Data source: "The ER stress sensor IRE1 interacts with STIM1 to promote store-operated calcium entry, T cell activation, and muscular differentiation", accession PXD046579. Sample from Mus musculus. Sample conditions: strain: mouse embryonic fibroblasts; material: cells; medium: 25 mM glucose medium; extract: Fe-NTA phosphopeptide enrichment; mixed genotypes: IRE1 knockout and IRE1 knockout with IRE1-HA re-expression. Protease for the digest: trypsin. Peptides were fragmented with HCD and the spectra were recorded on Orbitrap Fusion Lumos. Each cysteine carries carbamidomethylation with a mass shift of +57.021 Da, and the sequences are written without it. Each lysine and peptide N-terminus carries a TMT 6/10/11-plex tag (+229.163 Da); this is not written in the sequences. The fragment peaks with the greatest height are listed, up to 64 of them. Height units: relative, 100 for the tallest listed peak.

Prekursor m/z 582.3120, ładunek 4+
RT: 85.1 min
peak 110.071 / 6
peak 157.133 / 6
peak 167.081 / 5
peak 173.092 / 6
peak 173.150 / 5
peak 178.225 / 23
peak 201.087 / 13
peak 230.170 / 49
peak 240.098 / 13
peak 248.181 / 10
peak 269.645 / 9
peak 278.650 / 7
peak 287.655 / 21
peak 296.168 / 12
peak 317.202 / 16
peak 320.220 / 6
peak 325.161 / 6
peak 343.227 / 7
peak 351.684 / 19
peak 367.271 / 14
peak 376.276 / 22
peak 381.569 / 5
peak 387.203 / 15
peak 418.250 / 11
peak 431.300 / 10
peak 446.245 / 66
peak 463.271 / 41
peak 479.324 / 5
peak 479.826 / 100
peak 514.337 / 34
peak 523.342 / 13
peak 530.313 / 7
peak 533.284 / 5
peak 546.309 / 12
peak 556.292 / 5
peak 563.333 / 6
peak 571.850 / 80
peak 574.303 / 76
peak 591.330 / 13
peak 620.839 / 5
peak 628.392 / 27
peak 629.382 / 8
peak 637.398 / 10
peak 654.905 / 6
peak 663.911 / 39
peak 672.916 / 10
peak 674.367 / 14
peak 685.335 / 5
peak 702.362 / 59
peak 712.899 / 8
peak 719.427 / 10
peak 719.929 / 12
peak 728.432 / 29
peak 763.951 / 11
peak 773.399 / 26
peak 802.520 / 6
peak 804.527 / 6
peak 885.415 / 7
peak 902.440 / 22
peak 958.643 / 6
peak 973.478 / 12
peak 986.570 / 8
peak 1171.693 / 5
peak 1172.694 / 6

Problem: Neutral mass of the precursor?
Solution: Result 2325.219 Da; calc: (m/z − 1.00728) × 4.

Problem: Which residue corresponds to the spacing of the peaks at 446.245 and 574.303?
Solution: A difference of 128.058 is observed; it matches glutamine (Q), residue mass 128.059.

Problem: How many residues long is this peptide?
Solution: 14 residues long.

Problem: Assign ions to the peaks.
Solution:
y1 +K	376.276
y2²⁺ +K	367.271
y3²⁺ +Q	431.300
y4 +P	958.643
y4²⁺	479.826
y4³⁺	320.220
y6²⁺ +DS(ph)	620.839
y8²⁺ +AL	712.899
b1 +S	317.202
b2 +E	446.245
b3 +Q	574.303
b4 +Q	702.362
b5 +A	773.399
b6 +E	902.440
b7 +A	973.478
y5-H3PO4²⁺	514.337
y6-H3PO4²⁺	571.850
y7-H3PO4²⁺	628.392
y8-H3PO4²⁺	663.911
y9-H3PO4²⁺	728.432
y10-H3PO4²⁺	763.951
b3-H2O	556.292
b4-NH3	685.335
b6-NH3	885.415
a2	418.250
a3	546.309
a4	674.367
int(AE-CO)	173.092
int(AE)	201.087
cleaved tag	230.170

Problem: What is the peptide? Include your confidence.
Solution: SEQQAEALDS(ph)PQKK
Reliability: almost certain, 99%

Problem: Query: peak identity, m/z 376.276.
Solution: That's y1 at m/z 376.276, in other words the last residue (K), charge 1+.

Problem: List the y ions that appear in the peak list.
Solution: y1, y2, y3, y4, y6 and y8.

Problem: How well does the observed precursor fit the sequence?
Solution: Error +0.1 ppm vs. calculated m/z 582.3119.

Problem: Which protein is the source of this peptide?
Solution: Leucine-rich repeat flightless-interacting protein 1 (Lrrfip1, Q3UZ39), residues 538 to 551.